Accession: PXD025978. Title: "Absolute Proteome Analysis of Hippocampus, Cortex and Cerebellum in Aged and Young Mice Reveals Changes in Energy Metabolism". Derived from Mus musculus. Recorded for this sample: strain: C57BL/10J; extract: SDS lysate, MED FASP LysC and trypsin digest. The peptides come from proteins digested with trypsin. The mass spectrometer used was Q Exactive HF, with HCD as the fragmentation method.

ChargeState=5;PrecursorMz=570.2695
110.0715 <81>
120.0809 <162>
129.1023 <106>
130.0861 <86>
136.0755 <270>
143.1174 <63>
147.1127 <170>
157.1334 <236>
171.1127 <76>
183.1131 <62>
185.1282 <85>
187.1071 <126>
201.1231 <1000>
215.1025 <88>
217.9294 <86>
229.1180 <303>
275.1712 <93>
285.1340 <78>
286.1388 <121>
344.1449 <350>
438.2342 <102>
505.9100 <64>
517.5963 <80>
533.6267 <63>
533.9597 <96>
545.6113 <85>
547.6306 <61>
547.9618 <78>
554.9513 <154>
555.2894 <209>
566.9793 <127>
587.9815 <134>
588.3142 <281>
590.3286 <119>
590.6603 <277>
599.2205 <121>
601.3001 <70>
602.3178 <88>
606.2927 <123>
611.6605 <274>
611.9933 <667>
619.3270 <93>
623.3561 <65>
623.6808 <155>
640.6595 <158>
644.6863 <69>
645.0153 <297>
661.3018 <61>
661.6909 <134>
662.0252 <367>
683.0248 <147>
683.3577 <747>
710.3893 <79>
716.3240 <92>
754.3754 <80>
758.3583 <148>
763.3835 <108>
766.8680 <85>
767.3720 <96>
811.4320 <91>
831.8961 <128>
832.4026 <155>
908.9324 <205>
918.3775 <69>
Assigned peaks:
* 147.11 = y(1)
* 275.17 = y(3)
* 438.23 = y(4)
* 601.30 = y(5)
* 716.32 = y(6)
* 918.38 = y(8)
* 285.13 = b(2)
* 758.36 = b(13)(2+)
* 505.91 = b(13)(3+)
* 831.90 = b(14)(2+)
* 908.93 = b(16)(2+)
* 606.29 = b(16)(3+)
* 129.10 = y(1)-H2O
* 130.09 = y(1)-NH3
* 201.12 = y(2)-NH3
* 110.07 = imm. H
* 120.08 = imm. F
* 136.08 = imm. Y
* 832.40 = b(14)(2+) 13C
ID: FHARTGMIESNRDFPGLSDDYYGAK
Conf.: fairly high
Next best: none in contention
Monoisotopic mass: 2846.3082 Da
Share of listed intensity explained: 30%
Backbone bonds with an ion: 10 of 24
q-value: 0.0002
Protein: Disks large homolog 3 (Dlg3, P70175)
Organism: Mus musculus
Order not fixed by the main ion series: F1-H2, A3-D13, P15-G16, S18-D19, G23-A24